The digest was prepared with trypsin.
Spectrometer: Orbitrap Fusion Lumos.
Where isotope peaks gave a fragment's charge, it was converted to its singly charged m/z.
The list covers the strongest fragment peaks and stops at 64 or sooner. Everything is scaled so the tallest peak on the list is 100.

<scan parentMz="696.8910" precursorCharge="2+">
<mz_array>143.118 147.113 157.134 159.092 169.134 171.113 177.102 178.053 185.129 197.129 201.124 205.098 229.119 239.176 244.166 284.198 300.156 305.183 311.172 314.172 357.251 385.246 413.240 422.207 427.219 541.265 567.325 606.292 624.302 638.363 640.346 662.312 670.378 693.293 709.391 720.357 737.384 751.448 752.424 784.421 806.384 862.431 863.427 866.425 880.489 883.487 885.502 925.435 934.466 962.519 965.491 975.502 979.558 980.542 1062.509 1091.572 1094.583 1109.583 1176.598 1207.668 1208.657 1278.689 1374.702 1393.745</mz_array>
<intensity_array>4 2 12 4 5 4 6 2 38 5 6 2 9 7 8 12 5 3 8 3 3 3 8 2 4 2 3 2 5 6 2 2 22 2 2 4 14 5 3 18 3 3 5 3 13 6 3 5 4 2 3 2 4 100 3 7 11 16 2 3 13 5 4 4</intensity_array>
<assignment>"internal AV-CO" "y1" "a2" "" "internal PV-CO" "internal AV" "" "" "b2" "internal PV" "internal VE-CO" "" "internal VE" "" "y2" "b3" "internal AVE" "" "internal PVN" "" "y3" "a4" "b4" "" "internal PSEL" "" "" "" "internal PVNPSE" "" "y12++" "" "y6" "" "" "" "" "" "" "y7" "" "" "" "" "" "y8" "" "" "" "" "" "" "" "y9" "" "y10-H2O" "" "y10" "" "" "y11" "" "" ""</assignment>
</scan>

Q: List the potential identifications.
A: IAVEPVNPSELPK (99%)

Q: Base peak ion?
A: Assignment for m/z 980.542: y9, i.e. the last 9 residues (PVNPSELPK), charge 1+.